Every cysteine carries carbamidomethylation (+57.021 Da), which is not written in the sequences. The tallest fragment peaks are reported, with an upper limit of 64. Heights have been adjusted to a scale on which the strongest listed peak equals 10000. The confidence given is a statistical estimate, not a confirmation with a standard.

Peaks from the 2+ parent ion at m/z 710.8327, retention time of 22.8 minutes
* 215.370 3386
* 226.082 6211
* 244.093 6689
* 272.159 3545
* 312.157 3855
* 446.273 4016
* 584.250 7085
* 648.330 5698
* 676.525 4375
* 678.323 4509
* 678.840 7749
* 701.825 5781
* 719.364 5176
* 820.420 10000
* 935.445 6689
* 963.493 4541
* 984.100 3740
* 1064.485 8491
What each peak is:
446.27	y3 +AK(lac)R
648.33	y5 +SD
719.36	y6 +A
820.42	y7 +T
935.45	y8 +D
1064.49	y9 +E
244.09	b2 +QD
226.08	b2-H2O
701.83	prec-H2O^2+
272.16	int(AK(lac))
Candidates, best first: {"QDIEDTASDAK(lac)R": 0.85, "none of these": 0.15}
PTMs: lactylation on K11
Formula: C56H93N17O26
Mass error: +2.2 ppm
Backbone bonds with an ion: 7 of 11
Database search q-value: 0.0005
Protein match: DNA-binding protein RFX5 (RFX5, P48382)
Measured neutral mass: 1419.651 Da
Stretches of unproven order: Q1-D2, S8-D9, A10-R12

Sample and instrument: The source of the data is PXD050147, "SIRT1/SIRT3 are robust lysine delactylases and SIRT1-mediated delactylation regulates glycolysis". Species sampled: Homo sapiens. Experimental condition: strain: HepG2; material: cells; health: hepatoblastoma; genotype: SIRT1 knockout; extract: lysine lactylation peptide enrichment (pan anti-Kla). Proteins were proteolysed with trypsin. MS instrument: Q Exactive HF | fragmentation: HCD.